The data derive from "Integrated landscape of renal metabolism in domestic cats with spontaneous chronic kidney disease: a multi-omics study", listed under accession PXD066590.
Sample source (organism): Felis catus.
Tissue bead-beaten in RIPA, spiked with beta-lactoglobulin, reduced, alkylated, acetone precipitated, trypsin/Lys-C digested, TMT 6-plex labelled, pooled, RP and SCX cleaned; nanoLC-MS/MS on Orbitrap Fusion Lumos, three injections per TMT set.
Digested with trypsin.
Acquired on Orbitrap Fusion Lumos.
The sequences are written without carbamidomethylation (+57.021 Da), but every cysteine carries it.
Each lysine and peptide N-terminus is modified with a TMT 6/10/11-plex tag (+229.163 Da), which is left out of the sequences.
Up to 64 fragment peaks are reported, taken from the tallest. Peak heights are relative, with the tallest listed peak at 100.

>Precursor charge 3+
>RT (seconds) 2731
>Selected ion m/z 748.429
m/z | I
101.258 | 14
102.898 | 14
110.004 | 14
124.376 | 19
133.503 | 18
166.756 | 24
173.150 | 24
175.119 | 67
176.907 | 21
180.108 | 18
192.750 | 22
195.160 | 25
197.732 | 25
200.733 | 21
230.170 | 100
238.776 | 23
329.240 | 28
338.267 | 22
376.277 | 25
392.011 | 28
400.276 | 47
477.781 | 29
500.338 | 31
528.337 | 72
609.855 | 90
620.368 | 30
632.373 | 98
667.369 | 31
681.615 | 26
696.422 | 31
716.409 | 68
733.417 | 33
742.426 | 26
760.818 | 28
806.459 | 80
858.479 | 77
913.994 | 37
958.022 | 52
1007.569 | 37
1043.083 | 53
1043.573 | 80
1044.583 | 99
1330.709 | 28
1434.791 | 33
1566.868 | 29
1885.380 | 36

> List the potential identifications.
VAQPAITDNKDGTVTVR, very strong

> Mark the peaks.
230.170: tag ion
632.373: y6
609.855: y9++
806.459: b11++
858.479: y14++
528.337: b3
175.119: y1
958.022: y16++
400.276: b2
1007.569: b8-H2O
913.994: y15-NH3++
1434.791: y11
696.422: b5
500.338: a3
667.369: y10++
329.240: b1
742.426: p-H2O+++